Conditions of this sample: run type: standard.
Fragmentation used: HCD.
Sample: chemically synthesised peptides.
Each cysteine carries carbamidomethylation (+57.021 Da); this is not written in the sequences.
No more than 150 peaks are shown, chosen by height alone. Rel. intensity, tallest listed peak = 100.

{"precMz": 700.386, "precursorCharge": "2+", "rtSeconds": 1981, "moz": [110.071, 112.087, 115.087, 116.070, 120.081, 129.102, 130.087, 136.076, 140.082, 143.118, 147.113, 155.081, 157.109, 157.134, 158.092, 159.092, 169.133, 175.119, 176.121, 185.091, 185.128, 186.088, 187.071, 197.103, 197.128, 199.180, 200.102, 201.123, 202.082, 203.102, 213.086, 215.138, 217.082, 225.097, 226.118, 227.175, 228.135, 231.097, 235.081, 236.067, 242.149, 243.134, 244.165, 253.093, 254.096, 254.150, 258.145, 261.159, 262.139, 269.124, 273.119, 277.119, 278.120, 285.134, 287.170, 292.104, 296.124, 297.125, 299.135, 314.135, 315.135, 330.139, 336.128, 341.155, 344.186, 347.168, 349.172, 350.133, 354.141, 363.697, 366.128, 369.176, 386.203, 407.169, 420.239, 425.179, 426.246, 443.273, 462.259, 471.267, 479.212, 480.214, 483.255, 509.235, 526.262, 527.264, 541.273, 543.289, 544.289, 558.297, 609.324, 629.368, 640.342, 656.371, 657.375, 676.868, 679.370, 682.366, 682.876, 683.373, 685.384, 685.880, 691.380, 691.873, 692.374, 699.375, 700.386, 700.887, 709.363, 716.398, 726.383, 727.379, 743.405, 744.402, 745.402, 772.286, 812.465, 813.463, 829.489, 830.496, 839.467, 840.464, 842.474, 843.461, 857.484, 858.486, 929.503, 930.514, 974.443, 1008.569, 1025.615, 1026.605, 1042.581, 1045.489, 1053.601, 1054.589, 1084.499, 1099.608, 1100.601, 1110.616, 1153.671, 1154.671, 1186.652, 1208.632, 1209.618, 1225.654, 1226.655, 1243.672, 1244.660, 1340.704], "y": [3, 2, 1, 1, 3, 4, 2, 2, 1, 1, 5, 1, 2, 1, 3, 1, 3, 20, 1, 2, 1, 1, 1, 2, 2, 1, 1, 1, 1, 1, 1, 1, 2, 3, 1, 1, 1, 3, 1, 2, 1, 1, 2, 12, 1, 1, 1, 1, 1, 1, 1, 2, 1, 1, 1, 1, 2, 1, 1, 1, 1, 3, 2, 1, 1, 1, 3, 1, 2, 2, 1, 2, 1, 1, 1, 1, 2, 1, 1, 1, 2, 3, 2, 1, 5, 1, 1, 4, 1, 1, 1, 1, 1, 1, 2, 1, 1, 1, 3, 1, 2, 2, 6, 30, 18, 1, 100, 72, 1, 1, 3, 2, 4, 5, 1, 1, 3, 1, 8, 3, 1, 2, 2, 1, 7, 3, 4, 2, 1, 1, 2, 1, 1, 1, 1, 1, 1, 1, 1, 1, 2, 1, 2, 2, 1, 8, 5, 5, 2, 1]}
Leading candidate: RGSGISVSLPVGDR - 0.99
Modifications: none
Chemical formula: C58H102N20O20
Calculated mass: 1398.7579 Da
Backbone bonds with an ion: 12 of 13
Observed mass: 1398.757 Da
Order taken from the database: P10-V11
Peak annotations: [(112.087, "imm. R-NH3"), (157.109, "y1-H2O"), (158.092, "y1-NH3"), (169.133, "PV-CO internal"), (175.119, "y1"), (176.121, "y1 iso1"), (197.103, "b2-NH3"), (197.128, "PV internal"), (201.123, "IS internal"), (202.082, "GSG internal"), (254.150, "PVG internal"), (258.145, "SGI internal"), (273.119, "y2-NH3"), (330.139, "y3-NH3"), (341.155, "b4-NH3"), (347.168, "y3"), (363.697, "b8-H2O 2+"), (369.176, "PVGD internal"), (420.239, "b9-H2O 2+"), (443.273, "a5"), (471.267, "b5"), (526.262, "y5-NH3"), (527.264, "y5-NH3 iso1"), (541.273, "b6-NH3"), (543.289, "y5"), (544.289, "y5 iso1"), (558.297, "b6"), (640.342, "b7-NH3"), (656.371, "y6"), (657.375, "b7"), (691.380, "prec-H2O 2+"), (691.873, "prec-NH3 2+"), (692.374, "prec-NH3 2+ iso1"), (700.386, "prec 2+"), (700.887, "prec 2+ iso1"), (726.383, "b8-H2O"), (743.405, "y7"), (744.402, "b8"), (745.402, "b8 iso1"), (829.489, "a9"), (830.496, "a9 iso1"), (839.467, "b9-H2O"), (840.464, "b9-NH3"), (842.474, "y8"), (857.484, "b9"), (858.486, "b9 iso1"), (929.503, "y9"), (930.514, "y9 iso1"), (1025.615, "a11"), (1042.581, "y10"), (1053.601, "b11"), (1099.608, "y11"), (1110.616, "b12"), (1186.652, "y12"), (1208.632, "b13-NH3"), (1225.654, "b13"), (1226.655, "b13 iso1"), (1243.672, "y13")]